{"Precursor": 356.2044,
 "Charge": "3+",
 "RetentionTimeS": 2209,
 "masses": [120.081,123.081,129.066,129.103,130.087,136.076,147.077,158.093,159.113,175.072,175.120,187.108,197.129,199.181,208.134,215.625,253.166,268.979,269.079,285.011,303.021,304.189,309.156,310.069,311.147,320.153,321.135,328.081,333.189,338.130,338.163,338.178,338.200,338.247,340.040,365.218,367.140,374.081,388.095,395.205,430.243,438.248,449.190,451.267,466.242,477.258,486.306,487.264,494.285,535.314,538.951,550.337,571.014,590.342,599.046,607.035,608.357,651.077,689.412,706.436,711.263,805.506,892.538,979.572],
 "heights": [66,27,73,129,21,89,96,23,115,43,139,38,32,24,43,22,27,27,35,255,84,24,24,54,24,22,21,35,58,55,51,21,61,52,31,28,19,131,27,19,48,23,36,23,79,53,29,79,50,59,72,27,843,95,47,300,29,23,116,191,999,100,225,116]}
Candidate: SSSVVLRYR
Reliability: confident, 99%
Modifications: none
Chemical formula: C46H79N15O14
Precursor mass error: -1.6 ppm
Intensity explained: 24%
Backbone bonds with an ion: 8 of 8
Source protein: Protein FAM78A (FAM78A, Q5JUQ0)
Residues: 57-65
Order not shown by the fragments: none
Annotated peaks: {"y1 +R": 175.120, "y3 +RY": 494.285, "y4^2 +L": 304.189, "y5 +V": 706.436, "y6 +V": 805.506, "y7 +S": 892.538, "y8 +S": 979.572, "b2 +SS": 175.072, "b7^2": 365.218, "y1-NH3": 158.093, "y3-NH3": 477.258, "y4-NH3": 590.342, "y5-NH3": 689.412, "a2": 147.077, "immonium Y": 136.076}

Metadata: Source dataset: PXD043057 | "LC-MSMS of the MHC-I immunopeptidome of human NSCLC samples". Derived from Homo sapiens. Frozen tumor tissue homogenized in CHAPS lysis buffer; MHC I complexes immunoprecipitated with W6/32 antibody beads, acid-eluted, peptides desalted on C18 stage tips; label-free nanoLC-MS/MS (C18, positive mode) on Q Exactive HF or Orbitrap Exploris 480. Sample conditions: material: lung tumor tissue; clinical group: non-small cell lung carcinoma; extract: MHC class I immunoprecipitation (W6/32), eluted peptides. The workflow contained no protease digestion step.